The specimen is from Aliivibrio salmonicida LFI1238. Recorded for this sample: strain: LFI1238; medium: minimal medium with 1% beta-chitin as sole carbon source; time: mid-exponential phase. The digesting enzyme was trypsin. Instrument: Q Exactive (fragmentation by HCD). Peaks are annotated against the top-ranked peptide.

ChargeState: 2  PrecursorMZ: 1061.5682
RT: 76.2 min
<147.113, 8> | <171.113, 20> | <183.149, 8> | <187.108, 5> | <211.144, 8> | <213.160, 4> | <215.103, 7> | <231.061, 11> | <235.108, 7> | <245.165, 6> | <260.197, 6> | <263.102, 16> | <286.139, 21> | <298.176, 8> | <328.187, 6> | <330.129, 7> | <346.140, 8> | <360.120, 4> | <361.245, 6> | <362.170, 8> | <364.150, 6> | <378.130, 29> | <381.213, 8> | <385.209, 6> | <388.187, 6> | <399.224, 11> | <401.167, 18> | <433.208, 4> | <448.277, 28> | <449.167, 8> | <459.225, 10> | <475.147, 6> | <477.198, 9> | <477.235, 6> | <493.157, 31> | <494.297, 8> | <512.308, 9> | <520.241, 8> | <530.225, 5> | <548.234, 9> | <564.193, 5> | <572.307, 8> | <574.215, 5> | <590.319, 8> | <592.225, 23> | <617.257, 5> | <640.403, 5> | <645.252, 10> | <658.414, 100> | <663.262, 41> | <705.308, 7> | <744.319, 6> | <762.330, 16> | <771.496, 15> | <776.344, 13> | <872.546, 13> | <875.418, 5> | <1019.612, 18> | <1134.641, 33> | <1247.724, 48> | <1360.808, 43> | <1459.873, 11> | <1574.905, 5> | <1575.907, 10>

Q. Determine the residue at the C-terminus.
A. K (lysine).

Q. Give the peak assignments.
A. {"y1 +K": 147.113, "y2 +L": 260.197, "y3 +T": 361.245, "y4 +S": 448.277, "y6 +PI": 658.414, "y7 +L": 771.496, "y8 +T": 872.546, "y9 +F": 1019.612, "y10 +D": 1134.641, "y11 +I": 1247.724, "y12 +I": 1360.808, "y13 +V": 1459.873, "y14 +D": 1574.905, "b2 +AV": 171.113, "b3 +D": 286.139, "b4 +D": 401.167, "b5 +F": 548.234, "b6 +D": 663.262, "b7 +V": 762.330, "b8 +I": 875.418, "y6-H2O": 640.403, "b5-H2O": 530.225, "b6-H2O": 645.252, "b7-H2O": 744.319, "a5": 520.241, "LP-CO internal": 183.149, "VD-CO internal": 187.108, "LP internal": 211.144, "VI internal": 213.160, "VD internal": 215.103, "DD internal": 231.061, "DF-CO internal": 235.108, "DF internal": 263.102, "PIS internal": 298.176, "DVI internal": 328.187, "VDD internal": 330.129, "DFT-H2O internal": 346.140, "FDV internal": 362.170, "DFT internal": 364.150, "DDF internal": 378.130, "PIST internal": 399.224, "VDDF internal": 477.198, "IDFT internal": 477.235, "DDFD internal": 493.157, "PISTL internal": 512.308, "y14 13C": 1575.907}

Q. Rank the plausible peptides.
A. AVDDFDVIIDFTLPISTLK
Estimated probability: 0.99
Lower-ranked matches: nothing close

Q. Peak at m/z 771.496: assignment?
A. m/z 771.496 is y7: the last 7 residues (LPISTLK), charge 1+.

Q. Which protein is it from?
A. 4-hydroxy-tetrahydrodipicolinate reductase (dapB, B6ENC8), residues 65 to 83.

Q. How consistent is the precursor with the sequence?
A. The computed m/z is 1061.5695; the error is therefore -1.3 ppm.

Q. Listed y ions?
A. y1, y2, y3, y4, y6, y7, y8, y9, y10, y11, y12, y13 and y14.